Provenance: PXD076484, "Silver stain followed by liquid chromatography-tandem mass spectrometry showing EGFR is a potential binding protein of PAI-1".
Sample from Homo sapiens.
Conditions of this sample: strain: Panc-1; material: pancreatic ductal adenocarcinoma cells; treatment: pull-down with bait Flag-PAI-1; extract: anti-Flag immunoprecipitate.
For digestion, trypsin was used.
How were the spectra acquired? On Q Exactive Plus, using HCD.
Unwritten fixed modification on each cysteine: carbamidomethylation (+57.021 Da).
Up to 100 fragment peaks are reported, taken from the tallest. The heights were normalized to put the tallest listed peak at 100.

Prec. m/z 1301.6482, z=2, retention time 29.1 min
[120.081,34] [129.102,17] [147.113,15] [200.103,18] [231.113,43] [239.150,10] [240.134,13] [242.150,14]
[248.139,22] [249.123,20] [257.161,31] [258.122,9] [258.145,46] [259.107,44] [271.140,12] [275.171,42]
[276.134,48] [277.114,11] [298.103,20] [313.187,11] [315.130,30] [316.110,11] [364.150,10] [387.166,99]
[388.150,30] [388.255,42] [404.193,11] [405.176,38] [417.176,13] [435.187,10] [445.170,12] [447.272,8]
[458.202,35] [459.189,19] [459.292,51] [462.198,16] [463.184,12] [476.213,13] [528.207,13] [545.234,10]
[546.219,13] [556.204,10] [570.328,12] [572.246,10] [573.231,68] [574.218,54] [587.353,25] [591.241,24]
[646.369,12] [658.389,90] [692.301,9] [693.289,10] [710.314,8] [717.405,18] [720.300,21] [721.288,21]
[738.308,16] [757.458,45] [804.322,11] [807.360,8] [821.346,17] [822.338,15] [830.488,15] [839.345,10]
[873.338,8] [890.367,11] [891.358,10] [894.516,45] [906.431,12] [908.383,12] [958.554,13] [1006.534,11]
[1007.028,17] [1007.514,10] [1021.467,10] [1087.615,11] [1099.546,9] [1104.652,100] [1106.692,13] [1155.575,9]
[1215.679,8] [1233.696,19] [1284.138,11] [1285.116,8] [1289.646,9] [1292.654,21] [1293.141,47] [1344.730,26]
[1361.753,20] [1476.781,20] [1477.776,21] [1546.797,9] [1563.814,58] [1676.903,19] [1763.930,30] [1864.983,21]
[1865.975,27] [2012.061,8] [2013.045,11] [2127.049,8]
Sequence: QFQ(deam)ADFTSLSDQEPLHVAQALQK
Confidence: 80%
Also possible: Q(deam)FQADFTSLSDQEPLHVAQALQK [15%]
Same sequence; the site is what is uncertain.
From protein: Plasminogen activator inhibitor 1 (SERPINE1, P05121)
Location: 324-346
Species: Homo sapiens
Neutral mass: 2601.282 Da
Identified fragments under the best match: y10 1104.652, b3-18 387.166, y6 658.389, b5-18 573.231, y14 1563.814, b5-17 574.218, y4 459.292, b2 276.134, prec-17^2 1293.141, y2-17 258.145, y8 894.516, y7 757.458, b2-17 259.107, int(FT-18) 231.113, y2 275.171, y3 388.255, b3 405.176, b4-18 458.202, imm. F 120.081, y2-18 257.161, b3-17 388.150, y16 1763.930, y17 13C 1865.975, y12-17 1344.730, y5 587.353, b5 591.241, a2 248.139, b6-18 720.300, y17 1864.983, y13 13C 1477.776, b6-17 721.288, y13 1476.781, y12 1361.753, int(FT) 249.123, b4-17 459.189, y15 1676.903, y11 1233.696, int(AQ) 200.103, y18^2 13C 1007.028, y1-18 129.102, b7-18 821.346, b6 738.308, y1 147.113, b7-17 822.338, int(LQ) 242.150, b4 476.213, b8-18 908.383, y5-17 570.328, int(FQ(deam)AD) 463.184, int(AQA) 271.140, int(PLHVAQ) 646.369, y10-17 1087.615, y18^2 1006.534, int(QAL) 313.187, int(DFT) 364.150, int(ADFT) 435.187, b9-18 1021.467, b2-18 258.122, y14-17 1546.797, a6 710.314, y11-18 1215.679, y18 2012.061, int(PLHV) 447.272